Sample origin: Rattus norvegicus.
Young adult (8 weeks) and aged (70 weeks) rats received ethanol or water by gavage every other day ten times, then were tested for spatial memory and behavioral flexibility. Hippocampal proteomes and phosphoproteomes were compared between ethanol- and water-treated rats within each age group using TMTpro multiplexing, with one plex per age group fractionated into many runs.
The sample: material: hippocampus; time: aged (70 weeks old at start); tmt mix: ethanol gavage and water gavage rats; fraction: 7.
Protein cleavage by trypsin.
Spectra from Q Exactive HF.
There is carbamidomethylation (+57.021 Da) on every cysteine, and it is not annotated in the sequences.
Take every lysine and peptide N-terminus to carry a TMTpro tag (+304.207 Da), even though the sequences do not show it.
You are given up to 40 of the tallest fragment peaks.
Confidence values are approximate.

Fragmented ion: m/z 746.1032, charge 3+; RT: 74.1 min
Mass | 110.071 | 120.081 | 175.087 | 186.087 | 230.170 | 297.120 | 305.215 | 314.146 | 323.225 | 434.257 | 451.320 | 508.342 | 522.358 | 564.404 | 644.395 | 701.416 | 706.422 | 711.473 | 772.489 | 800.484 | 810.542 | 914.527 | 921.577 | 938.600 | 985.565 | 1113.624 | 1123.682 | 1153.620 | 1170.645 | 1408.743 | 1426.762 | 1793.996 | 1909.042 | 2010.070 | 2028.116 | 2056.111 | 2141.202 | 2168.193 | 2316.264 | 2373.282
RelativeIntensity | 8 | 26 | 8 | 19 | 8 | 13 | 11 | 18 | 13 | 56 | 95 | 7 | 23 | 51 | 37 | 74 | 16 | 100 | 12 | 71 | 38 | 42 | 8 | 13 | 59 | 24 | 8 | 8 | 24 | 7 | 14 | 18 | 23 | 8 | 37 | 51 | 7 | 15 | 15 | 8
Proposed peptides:
1. EPLGVNAQGQQVFLK: 0.99
Modified residues: only the fixed ones
Elemental formula: C89[13C]14H168N22[15N]4O28
Monoisotopic mass: 2235.2872 Da
Precursor mass error: +0.2 ppm
Species: Rattus norvegicus
Residues the ladder does not order: P2-L3
Labelled peaks: 711.473 [y3]; 451.320 [y1]; 701.416 [b4]; 800.484 [b5]; 985.565 [b7]; 434.257 [b1]; 564.404 [y2]; 914.527 [b6]; 810.542 [y4]; 644.395 [b3]; 120.081 [Imm-F]; 1170.645 [b9]; 1113.624 [b8]; 186.087 [internal NA]; 314.146 [internal NAQ]; 1426.762 [b11]; 938.600 [y5]; 772.489 [a5]; 305.215 [tag ion]; 1153.620 [b9-NH3]; 921.577 [y5-NH3]; 1123.682 [y7]; 1408.743 [b11-H2O]